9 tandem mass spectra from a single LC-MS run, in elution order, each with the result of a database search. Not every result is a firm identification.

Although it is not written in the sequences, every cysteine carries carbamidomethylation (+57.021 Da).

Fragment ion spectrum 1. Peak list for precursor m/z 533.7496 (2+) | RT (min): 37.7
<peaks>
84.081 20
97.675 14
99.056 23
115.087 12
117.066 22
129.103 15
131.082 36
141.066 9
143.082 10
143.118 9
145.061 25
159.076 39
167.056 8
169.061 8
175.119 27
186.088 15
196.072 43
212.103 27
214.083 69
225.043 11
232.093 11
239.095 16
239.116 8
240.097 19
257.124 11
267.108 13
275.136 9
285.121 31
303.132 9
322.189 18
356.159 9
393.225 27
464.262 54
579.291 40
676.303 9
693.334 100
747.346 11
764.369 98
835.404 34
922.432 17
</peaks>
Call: GSSAANDAAFR
Conf.: 99%
Alternative assignments: none in contention
Modified residues: none; Explained intensity: 76%; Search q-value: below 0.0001; Source protein: Uncharacterized protein (LtaPh_1504100, A0A640KC04); Precursor neutral mass: 1065.485 Da
Peak identities:
  115.09 int AA-CO
  117.07 a2
  131.08 int SA-CO
  141.07 int SA-H2O
  143.08 int AA
  145.06 b2
  159.08 int SA
  175.12 y1
  186.09 int AN
  214.08 b3-H2O
  232.09 b3
  257.12 int AAN
  275.14 a4
  285.12 b4-H2O
  303.13 b4
  322.19 y2
  356.16 b5-H2O
  393.23 y3
  464.26 y4
  579.29 y5
  676.30 y6-NH3
  693.33 y6
  747.35 y7-NH3
  764.37 y7
  835.40 y8
  922.43 y9

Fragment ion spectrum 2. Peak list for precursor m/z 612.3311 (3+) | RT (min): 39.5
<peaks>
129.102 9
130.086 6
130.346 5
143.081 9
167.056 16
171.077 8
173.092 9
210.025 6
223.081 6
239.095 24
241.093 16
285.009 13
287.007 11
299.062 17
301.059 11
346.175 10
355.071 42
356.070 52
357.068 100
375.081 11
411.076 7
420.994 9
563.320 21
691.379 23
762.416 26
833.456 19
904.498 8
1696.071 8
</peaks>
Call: RKQQTSTTAAAGAPFTAK
Conf.: 90%
Alternative assignments: none in contention
Modified residues: none; Explained intensity: 24%; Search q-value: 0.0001; Source protein: Dnaj-like protein (LtaPh_3011400, A0A640KMY6); Precursor neutral mass: 1833.971 Da
Peak identities:
  129.10 y1-H2O
  130.09 y1-NH3
  346.18 int PFT
  563.32 y5
  691.38 y7
  762.42 y8
  833.46 y9
  904.50 y10

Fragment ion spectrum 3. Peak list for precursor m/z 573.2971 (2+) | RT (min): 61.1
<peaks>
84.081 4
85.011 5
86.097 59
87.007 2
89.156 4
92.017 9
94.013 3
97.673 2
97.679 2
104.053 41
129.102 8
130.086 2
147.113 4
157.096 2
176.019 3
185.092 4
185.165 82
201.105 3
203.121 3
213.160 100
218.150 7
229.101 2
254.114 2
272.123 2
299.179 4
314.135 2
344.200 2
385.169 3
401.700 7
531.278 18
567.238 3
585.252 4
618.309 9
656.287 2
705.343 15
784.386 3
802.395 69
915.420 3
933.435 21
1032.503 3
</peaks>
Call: IVMPSSPSEAK
Conf.: 99%
Alternative assignments: none in contention
Modified residues: none; Explained intensity: 92%; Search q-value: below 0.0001; Source protein: 3-methyl-2-oxobutanoate dehydrogenase (2-methylpropanoyl-transferring) (LtaPh_3501600, A0A640KSL7); Precursor neutral mass: 1144.580 Da
Peak identities:
  84.08 K-NH3 immonium
  86.10 L/I immonium
  104.05 M immonium
  129.10 y1-H2O
  130.09 y1-NH3
  147.11 y1
  157.10 int PS-CO
  185.09 int PS
  185.17 a2
  201.11 int MP-CO
  213.16 b2
  218.15 y2
  229.10 int MP
  254.11 int PSS-H2O
  272.12 int PSS
  314.14 int PSE
  344.20 b3
  385.17 int PSEA
  401.70 y8(2+)
  531.28 y5
  585.25 int PSSPSE
  618.31 y6
  705.34 y7
  784.39 y8-H2O
  802.40 y8
  915.42 y9-H2O
  933.44 y9
  1032.50 y10

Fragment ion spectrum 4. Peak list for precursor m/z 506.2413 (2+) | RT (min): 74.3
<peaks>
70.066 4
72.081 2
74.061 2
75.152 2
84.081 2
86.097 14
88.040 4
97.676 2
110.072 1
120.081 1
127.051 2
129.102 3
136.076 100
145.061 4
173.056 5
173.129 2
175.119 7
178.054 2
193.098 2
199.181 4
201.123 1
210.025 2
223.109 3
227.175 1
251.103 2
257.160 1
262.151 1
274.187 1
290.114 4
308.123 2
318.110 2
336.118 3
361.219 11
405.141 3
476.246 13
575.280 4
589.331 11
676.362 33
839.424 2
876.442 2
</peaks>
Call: DGYSLDSVR
Conf.: 99%
Alternative assignments: none in contention
Modified residues: none; Explained intensity: 84%; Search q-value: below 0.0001; Source protein: TRUD domain-containing protein (LtaPh_1112700, A0A640KAZ6); Precursor neutral mass: 1010.468 Da
Peak identities:
  72.08 V immonium
  86.10 L/I immonium
  88.04 a1
  136.08 Y immonium
  145.06 a2
  173.06 b2
  173.13 int SL-CO
  175.12 y1
  201.12 int SL
  223.11 int YS-CO
  251.10 int YS
  257.16 y2-NH3
  274.19 y2
  308.12 a3
  318.11 b3-H2O
  336.12 b3
  361.22 y3
  405.14 b4-H2O
  476.25 y4
  589.33 y5
  676.36 y6
  839.42 y7

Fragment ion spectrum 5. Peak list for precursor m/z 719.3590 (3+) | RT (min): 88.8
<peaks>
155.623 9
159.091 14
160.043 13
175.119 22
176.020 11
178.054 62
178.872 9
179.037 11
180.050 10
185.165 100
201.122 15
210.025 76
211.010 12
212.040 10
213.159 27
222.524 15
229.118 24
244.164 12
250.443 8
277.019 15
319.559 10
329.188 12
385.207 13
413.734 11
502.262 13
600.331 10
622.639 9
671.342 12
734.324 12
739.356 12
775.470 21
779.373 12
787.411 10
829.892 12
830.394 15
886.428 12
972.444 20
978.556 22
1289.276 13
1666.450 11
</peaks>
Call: LVGDLTTDGLDDDARPGAQAR
Conf.: 90%
Alternative assignments: none in contention
Modified residues: none; Explained intensity: 33%; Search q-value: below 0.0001; Source protein: Rab-GAP TBC domain-containing protein (LtaPh_1614300, A0A640KJ62); Precursor neutral mass: 2155.055 Da
Peak identities:
  175.12 y1
  185.17 a2
  213.16 b2
  385.21 b4
  413.73 y8(2+)
  779.37 b15(2+)
  829.89 y16(2+)
  830.39 y16(2+) 13C
  886.43 y17(2+)
  972.44 y19(2+)

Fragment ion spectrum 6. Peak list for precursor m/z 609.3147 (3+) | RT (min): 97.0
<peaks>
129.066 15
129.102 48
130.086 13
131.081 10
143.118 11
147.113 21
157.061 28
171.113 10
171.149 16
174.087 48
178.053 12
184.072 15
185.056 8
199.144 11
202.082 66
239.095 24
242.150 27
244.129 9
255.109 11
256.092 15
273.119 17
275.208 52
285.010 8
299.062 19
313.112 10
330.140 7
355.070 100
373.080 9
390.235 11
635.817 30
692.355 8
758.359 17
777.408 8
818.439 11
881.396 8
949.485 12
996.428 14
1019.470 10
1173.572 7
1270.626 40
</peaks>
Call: NSAGLLPSHMWEIDKK
Conf.: 99%
Alternative assignments: none in contention
Modified residues: none; Explained intensity: 65%; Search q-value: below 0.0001; Source protein: Uncharacterized protein (LtaPh_2719700, A0A640KKQ5); Precursor neutral mass: 1824.922 Da
Peak identities:
  129.07 int AG
  129.10 y1-H2O
  130.09 y1-NH3
  143.12 int GL-CO
  147.11 y1
  171.11 int GL
  174.09 a2
  184.07 b2-H2O
  185.06 b2-NH3
  202.08 b2
  242.15 int AGL
  244.13 int DK
  255.11 b3-H2O
  256.09 b3-NH3
  273.12 b3
  275.21 y2
  313.11 b4-NH3
  330.14 b4
  390.24 y3
  635.82 y10(2+)
  692.36 y11(2+)
  777.41 y13(2+)
  818.44 y6
  949.49 y7
  1173.57 y9
  1270.63 y10

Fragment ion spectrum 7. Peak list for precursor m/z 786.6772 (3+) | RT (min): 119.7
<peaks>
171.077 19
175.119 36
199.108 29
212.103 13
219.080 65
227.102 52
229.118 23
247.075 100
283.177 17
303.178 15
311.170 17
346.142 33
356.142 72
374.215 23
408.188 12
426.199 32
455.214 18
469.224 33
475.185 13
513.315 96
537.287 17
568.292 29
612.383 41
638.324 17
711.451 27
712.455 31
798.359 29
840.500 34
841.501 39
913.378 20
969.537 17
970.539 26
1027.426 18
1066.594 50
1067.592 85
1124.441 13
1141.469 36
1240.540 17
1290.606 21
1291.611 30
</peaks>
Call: DMVEPGGVDAFVNNDCTYAQR
Conf.: 99%
Alternative assignments: none in contention
Modified residues: only the fixed ones; Explained intensity: 38%; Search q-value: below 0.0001; Source protein: DUF4460 domain-containing protein (LtaPh_2619800, A0A640KJ79); Precursor neutral mass: 2357.010 Da
Peak identities:
  175.12 y1
  212.10 int PGG
  219.08 a2
  247.08 b2
  303.18 y2
  311.17 int PGGV
  346.14 b3
  374.22 y3
  426.20 int PGGVD
  475.19 b4
  638.32 y5
  798.36 y6
  913.38 y7
  1027.43 y8
  1124.44 y9-NH3
  1141.47 y9
  1240.54 y10
Likely interfering peptide: MSHLVKWDYEPEEVVPQLR, charge 3, m/z 785.73; its peaks: b4 469.22, y4 513.32, b5 568.29, y5 612.38, y6 711.45, y7 840.50, y8 969.54, y9 1066.59

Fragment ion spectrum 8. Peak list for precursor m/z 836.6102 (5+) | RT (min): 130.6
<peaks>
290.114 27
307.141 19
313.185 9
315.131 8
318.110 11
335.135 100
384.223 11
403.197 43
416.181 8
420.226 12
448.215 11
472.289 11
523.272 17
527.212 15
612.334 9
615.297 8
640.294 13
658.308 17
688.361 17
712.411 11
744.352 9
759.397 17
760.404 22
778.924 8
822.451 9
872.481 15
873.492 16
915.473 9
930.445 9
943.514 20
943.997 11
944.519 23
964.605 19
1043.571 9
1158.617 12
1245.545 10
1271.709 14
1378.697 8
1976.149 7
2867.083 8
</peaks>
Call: GNYIETQDAIWEKATADQEEGWSPATHADGLRPGLPVR
Conf.: 60%
Alternative assignments: something else (40%)
Precursor neutral mass: 4178.015 Da
Peak identities:
  307.14 a3
  318.11 b3-NH3
  335.14 b3
  384.22 y11(3+)
  448.22 b4
  778.92 y15(2+)
  822.45 y16(2+)
  915.47 y17(2+)
  944.00 y18(2+)
  964.61 y9

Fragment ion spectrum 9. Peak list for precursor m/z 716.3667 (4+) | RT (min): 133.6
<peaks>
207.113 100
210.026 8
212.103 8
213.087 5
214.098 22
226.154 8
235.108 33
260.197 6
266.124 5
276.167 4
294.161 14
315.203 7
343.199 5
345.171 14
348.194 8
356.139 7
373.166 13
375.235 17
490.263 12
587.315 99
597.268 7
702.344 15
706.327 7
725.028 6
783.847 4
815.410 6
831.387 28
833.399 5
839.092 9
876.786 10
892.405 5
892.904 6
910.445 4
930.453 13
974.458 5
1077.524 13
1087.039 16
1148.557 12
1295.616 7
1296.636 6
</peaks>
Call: SFLATGLPKEAYTSEEWREMLYLK
Conf.: 90%
Alternative assignments: none in contention
Modified residues: none; Explained intensity: 35%; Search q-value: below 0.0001; Source protein: Uncharacterized protein (LtaPh_1612200, A0A640KCQ4); Precursor neutral mass: 2861.438 Da
Peak identities:
  207.11 a2
  235.11 b2
  260.20 y2
  343.20 int LATG
  348.19 b3
  725.03 y17(3+)
  815.41 y20(3+)
  839.09 y21(3+)
  876.79 y22(3+)
  974.46 y15(2+)
  1087.04 y17(2+)
Likely interfering peptide: WWVSNDHEFVHQFAFVEDPDVTR, charge 4, m/z 715.83; its peaks: y2 276.17, b2 373.17, y3 375.24, y4 490.26, y5 587.32, y6 702.34, y7 831.39, y8 930.45, y9 1077.52, y10 1148.56

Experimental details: The study's record names Leishmania tarentolae and Trypanosoma cruzi cruzi. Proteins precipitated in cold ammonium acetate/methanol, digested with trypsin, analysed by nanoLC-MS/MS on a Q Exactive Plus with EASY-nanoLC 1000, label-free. The peptides come from proteins digested with trypsin. Which fragmentation method? HCD.